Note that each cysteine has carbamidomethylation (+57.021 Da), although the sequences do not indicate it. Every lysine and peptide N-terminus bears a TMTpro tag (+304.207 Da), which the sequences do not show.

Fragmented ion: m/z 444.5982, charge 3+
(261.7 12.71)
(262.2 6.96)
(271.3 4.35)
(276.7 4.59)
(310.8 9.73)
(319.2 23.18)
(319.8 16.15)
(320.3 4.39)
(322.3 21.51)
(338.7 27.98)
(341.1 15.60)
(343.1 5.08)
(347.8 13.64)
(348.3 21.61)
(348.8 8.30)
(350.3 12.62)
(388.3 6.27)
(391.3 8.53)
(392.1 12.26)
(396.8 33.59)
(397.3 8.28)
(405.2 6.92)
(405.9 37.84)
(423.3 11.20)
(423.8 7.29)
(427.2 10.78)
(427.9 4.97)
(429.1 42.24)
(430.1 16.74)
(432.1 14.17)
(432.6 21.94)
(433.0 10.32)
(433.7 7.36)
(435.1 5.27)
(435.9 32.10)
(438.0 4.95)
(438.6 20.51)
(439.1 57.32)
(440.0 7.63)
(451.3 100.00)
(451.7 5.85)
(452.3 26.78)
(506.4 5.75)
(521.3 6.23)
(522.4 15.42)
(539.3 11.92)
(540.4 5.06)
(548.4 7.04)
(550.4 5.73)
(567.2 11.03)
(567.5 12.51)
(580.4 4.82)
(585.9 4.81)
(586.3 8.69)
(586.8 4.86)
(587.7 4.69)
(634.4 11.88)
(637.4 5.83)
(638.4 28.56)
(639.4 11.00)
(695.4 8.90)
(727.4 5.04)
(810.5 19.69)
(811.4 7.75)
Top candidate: FSVGDAK - firm
Chemical formula: C48[13C]14H100N10[15N]4O17 | Calculated mass: 1330.7742 Da | Matched intensity: 32% | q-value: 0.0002 | Protein: Tenascin (TNC, P24821) | Residues: 2090-2096 | Precursor neutral mass: 1330.773 Da | Order not fixed by the main ion series: F1-S2
Identified fragments:
(261.7 12.71) <unknown>
(262.2 6.96) <unknown>
(271.3 4.35) <unknown>
(276.7 4.59) <unknown>
(310.8 9.73) <unknown>
(319.2 23.18) <y3++>
(319.8 16.15) <unknown>
(320.3 4.39) <unknown>
(322.3 21.51) <unknown>
(338.7 27.98) <unknown>
(341.1 15.60) <unknown>
(343.1 5.08) <unknown>
(347.8 13.64) <y4++>
(348.3 21.61) <unknown>
(348.8 8.30) <unknown>
(350.3 12.62) <unknown>
(388.3 6.27) <unknown>
(391.3 8.53) <unknown>
(392.1 12.26) <unknown>
(396.8 33.59) <unknown>
(397.3 8.28) <y5++>
(405.2 6.92) <unknown>
(405.9 37.84) <b5++>
(423.3 11.20) <unknown>
(423.8 7.29) <unknown>
(427.2 10.78) <unknown>
(427.9 4.97) <unknown>
(429.1 42.24) <unknown>
(430.1 16.74) <unknown>
(432.1 14.17) <unknown>
(432.6 21.94) <unknown>
(433.0 10.32) <unknown>
(433.7 7.36) <unknown>
(435.1 5.27) <unknown>
(435.9 32.10) <unknown>
(438.0 4.95) <unknown>
(438.6 20.51) <unknown>
(439.1 57.32) <unknown>
(440.0 7.63) <unknown>
(451.3 100.00) <y1>
(451.7 5.85) <unknown>
(452.3 26.78) <unknown>
(506.4 5.75) <unknown>
(521.3 6.23) <b2-H2O>
(522.4 15.42) <y2>
(539.3 11.92) <b2>
(540.4 5.06) <b2 isotope>
(548.4 7.04) <unknown>
(550.4 5.73) <unknown>
(567.2 11.03) <unknown>
(567.5 12.51) <unknown>
(580.4 4.82) <unknown>
(585.9 4.81) <unknown>
(586.3 8.69) <unknown>
(586.8 4.86) <unknown>
(587.7 4.69) <unknown>
(634.4 11.88) <unknown>
(637.4 5.83) <y3>
(638.4 28.56) <b3>
(639.4 11.00) <b3 isotope>
(695.4 8.90) <b4>
(727.4 5.04) <unknown>
(810.5 19.69) <b5>
(811.4 7.75) <b5 isotope>

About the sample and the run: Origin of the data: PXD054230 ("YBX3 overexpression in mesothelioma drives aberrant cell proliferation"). This sample is of Homo sapiens origin. Sample conditions: material: cultured cells; extract: OOPS interface (RNA-bound proteins); mixed conditions: mesothelioma patient-derived cell lines 7T, 8T, 13T and healthy primary control cells. The peptides come from proteins digested with trypsin. Instrument: Orbitrap Fusion Lumos (fragmentation by CID). Fragment tolerance: 0.5 m/z.